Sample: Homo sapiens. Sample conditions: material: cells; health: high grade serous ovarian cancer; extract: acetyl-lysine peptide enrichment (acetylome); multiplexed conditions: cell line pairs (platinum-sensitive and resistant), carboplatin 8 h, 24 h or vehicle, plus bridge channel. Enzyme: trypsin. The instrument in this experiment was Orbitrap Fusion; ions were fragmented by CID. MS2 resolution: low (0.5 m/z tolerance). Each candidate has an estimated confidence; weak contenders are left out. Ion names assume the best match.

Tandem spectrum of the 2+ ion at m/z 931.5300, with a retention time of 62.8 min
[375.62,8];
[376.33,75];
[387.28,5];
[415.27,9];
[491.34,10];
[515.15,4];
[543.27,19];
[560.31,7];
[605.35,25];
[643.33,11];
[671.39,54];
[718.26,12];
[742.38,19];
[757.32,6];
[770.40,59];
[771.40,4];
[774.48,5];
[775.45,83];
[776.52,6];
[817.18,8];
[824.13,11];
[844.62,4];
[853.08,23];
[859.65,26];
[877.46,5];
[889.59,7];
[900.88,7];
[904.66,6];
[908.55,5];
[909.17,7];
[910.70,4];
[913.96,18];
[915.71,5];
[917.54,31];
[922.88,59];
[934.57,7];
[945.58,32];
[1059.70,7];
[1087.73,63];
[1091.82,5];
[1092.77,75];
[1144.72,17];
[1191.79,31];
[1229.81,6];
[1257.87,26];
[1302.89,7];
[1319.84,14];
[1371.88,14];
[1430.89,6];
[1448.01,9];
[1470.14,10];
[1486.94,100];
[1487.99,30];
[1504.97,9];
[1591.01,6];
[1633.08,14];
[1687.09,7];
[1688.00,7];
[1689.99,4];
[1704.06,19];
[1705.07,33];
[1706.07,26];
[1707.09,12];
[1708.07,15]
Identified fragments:
y1	376.33
y2	491.34
y3	605.35
y4	718.26
y5	775.45
y6	945.58
y7	1092.77
y8	1191.79
y9	1319.84
y10	1448.01
b2	415.27
b3	543.27
b4	671.39
b5	770.40
b6	917.54
b7	1087.73
b8	1144.72
b9	1257.87
b10	1371.88
b11	1486.94
y9-17	1302.89
y10-17	1430.89
a2	387.28
a4	643.33
a5	742.38
a6	889.59
a7	1059.70
a9	1229.81
precursor-18^2	922.88
b5 isotope	771.40
y5 isotope	776.52
b11 isotope	1487.99
What it could be:
1. (+229.16)-GQQQVFK(+42.01)GLNDK(+229.16), probability 99%
Elemental formula: C77[13C]8H138N20[15N]2O24; Calculated mass: 1861.0463 Da; Bond coverage: 10 of 11; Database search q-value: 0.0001; Protein's organism: Homo sapiens; Measured neutral mass: 1861.045 Da; Order taken from the database: G1-Q2